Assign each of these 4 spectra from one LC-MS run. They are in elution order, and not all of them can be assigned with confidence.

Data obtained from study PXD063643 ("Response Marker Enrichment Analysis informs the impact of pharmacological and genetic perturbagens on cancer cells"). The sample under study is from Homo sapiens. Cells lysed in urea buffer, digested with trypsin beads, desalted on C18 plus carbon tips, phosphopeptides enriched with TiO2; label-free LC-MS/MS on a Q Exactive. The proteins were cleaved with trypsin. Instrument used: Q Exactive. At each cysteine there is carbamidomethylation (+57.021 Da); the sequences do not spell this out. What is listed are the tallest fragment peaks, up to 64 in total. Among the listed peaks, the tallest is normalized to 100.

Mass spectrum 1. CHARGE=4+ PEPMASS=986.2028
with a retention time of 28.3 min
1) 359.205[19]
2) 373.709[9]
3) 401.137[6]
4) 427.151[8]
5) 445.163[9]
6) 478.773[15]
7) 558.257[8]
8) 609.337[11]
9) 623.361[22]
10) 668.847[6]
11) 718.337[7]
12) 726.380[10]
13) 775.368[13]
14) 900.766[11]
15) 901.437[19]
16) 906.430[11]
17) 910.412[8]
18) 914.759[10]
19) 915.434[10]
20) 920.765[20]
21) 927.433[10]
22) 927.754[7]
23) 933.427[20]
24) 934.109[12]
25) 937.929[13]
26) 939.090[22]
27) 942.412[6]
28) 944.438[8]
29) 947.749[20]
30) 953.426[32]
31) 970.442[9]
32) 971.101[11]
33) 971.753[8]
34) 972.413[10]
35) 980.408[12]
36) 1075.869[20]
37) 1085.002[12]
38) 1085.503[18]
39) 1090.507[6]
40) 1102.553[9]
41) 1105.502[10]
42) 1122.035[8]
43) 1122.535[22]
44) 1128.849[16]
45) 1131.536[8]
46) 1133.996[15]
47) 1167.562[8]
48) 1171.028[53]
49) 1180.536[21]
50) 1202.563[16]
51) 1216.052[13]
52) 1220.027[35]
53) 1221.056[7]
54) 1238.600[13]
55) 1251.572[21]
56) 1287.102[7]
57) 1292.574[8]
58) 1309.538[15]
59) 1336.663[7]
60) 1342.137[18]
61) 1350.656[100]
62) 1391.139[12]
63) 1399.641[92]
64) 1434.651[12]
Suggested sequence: no peptide assigned

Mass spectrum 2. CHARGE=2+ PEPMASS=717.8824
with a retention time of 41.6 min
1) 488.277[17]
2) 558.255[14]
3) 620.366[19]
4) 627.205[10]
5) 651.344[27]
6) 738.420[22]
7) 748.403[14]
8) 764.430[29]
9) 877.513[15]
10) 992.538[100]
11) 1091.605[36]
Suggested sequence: GSRAADKAVAMVMK
How sure: 0.45
Alternatives: something else, probability 0.55
Ion assignments:
  992.538 y9
  877.513 y8
  558.255 b6

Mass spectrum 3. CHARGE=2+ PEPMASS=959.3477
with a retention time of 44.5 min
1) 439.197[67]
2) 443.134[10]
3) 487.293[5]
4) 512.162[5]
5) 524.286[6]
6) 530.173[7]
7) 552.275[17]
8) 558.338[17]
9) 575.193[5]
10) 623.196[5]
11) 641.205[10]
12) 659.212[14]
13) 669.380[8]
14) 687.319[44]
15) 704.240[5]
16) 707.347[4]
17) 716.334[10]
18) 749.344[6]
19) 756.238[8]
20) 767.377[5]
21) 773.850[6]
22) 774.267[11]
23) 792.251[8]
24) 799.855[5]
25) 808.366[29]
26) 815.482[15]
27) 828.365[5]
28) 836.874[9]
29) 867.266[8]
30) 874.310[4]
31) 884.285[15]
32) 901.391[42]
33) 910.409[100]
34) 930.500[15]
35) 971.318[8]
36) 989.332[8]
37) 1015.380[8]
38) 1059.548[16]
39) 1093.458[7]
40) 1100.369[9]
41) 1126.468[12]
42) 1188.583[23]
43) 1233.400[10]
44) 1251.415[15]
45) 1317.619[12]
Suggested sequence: unassigned

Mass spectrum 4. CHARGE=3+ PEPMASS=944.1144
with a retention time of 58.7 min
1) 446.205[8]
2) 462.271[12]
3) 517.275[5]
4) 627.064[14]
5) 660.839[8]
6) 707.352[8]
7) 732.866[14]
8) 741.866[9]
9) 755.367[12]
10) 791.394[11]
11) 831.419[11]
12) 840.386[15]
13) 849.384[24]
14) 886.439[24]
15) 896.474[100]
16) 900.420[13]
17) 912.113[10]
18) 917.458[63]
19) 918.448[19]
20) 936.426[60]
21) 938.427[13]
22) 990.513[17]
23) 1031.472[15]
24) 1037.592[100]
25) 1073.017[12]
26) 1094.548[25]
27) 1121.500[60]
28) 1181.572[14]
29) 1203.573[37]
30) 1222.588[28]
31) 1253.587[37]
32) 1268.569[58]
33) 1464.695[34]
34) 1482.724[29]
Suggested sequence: no peptide assigned